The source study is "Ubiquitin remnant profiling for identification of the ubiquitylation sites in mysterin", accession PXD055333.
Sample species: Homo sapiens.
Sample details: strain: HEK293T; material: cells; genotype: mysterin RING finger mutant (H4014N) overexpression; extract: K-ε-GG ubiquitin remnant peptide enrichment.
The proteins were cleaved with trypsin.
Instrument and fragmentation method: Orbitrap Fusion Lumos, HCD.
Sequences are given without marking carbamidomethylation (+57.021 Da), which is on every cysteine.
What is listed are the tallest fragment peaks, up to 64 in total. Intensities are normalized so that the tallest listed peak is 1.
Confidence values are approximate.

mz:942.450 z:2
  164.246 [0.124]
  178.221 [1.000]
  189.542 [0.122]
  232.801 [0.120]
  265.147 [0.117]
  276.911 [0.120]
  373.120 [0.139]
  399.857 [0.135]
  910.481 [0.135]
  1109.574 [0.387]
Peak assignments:
y8 910.481
y11 +GAA 1109.574
Ranking:
- SEDGSGK(gg)GAAMVTAVAYR (0.60)
Neutral mass: 1882.885 Da